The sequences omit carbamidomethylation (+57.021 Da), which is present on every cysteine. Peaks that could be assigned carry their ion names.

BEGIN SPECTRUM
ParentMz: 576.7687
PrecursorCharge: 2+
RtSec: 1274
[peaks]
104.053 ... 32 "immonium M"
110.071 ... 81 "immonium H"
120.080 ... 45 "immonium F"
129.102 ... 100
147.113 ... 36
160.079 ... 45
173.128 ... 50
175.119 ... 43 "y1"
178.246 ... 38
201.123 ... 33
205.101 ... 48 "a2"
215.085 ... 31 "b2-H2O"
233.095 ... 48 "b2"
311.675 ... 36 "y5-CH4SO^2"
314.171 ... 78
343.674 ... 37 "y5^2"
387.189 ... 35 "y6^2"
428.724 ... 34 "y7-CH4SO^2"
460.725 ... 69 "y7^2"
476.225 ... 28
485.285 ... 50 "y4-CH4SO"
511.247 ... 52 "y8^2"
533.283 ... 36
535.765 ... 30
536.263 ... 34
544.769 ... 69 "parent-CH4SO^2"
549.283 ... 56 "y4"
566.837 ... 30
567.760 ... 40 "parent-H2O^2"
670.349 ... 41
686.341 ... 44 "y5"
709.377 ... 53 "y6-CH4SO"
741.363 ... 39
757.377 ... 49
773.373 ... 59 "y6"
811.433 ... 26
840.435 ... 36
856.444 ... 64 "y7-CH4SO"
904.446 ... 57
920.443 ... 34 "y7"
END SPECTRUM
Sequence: MTFSHQM[Oxidation]VR, 99%
Modifications: oxidation on M7 | Monoisotopic mass: 1151.5216 Da | Backbone bonds with an ion: 6 of 8 | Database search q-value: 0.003 | Protein: Ribosomal RNA large subunit methyltransferase H (rlmH, A0A2M8TPY9) | Position in protein: 126-134 | Organism: Prevotella intermedia | Precursor neutral mass: 1151.523 Da | Order not shown by the fragments: Q6-V8

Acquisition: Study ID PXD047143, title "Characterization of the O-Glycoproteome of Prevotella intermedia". The sample derives from Prevotella intermedia ATCC 25611 = DSM 20706. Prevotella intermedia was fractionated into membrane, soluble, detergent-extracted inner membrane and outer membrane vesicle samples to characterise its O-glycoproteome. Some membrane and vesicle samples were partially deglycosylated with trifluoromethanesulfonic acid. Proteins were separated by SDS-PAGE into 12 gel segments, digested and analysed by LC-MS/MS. Enzymatic digestion was performed using trypsin. Data acquired on Orbitrap Fusion Lumos.